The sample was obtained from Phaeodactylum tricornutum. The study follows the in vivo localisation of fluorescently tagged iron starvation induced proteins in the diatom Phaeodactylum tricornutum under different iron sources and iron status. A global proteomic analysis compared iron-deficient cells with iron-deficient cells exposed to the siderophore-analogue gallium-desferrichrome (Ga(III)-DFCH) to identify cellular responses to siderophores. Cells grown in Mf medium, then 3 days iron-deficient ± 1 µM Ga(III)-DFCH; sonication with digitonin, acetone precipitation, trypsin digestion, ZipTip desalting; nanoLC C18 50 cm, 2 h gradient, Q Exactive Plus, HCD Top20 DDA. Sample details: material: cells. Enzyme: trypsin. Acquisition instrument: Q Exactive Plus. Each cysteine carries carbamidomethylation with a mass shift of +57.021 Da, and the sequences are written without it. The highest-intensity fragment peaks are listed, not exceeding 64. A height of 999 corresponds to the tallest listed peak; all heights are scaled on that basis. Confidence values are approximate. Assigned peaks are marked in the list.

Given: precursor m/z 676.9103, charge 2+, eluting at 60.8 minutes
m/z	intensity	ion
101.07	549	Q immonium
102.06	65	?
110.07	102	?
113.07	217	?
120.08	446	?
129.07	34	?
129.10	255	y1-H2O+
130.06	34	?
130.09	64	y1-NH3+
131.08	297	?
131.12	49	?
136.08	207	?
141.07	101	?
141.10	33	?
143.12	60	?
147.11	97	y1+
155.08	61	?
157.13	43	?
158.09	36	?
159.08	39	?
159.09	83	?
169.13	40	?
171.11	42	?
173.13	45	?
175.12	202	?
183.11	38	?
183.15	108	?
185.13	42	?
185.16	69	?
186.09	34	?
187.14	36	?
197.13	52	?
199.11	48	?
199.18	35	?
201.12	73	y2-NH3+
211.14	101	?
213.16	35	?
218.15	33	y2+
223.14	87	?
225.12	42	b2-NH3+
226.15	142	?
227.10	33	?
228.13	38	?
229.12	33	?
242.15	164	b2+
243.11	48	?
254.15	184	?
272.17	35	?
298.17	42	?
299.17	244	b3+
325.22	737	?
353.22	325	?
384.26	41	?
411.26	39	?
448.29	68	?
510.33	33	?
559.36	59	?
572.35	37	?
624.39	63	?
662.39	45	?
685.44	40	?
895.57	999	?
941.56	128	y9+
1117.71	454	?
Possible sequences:
1) IQGIPSLIVVDAK	fairly confident, 90%
Formula: C62H109N15O18
Calculated monoisotopic mass: 1351.8075 Da
Mass error: -1.1 ppm
Bond coverage: 5 of 12
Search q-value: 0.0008
Precursor neutral mass: 1351.806 Da
Order not fixed by the main ion series: I1-Q2, P5-D11